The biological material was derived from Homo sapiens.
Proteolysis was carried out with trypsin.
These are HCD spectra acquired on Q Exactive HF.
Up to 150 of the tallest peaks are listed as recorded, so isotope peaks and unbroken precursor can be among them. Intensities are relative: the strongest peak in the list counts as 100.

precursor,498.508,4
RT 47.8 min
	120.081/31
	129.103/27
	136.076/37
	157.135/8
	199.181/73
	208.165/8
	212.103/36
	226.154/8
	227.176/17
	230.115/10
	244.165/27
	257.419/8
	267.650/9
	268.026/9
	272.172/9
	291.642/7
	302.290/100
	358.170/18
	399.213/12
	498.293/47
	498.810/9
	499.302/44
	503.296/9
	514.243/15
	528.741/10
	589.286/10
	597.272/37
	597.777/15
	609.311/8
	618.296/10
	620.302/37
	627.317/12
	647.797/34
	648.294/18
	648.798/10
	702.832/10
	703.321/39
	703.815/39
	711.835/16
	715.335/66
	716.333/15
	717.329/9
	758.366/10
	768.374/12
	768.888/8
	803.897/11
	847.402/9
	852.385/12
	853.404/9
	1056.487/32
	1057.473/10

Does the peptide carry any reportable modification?
Yes, record carbamidomethylation on C14.

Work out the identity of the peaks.
imm. F (120.081), a_2 (199.181), internal-QT-H2O (212.103), b_2 (227.176), internal-QT (230.115), y_2 (272.172), y_5 2+ (358.170), y_8 2+ (528.741), y_9 2+ (597.272), y_9 2+ isotope (597.777), y_10 2+ (647.797), y_10 2+ isotope (648.294), y_10 2+ 2nd isotope (648.798), y_11-H2O 2+ (702.832), y_11-NH3 2+ (703.321), y_11 2+ (711.835), y_5 (715.335), y_5 isotope (716.333), y_5 2nd isotope (717.329), b_14-H2O 2+ (758.366), y_12 2+ (768.374), y_13 2+ (803.897), y_14 2+ (847.402), y_6 (852.385), y_8 (1056.487)

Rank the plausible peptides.
LLASALQTHGFHPC(cam)WPR 0.99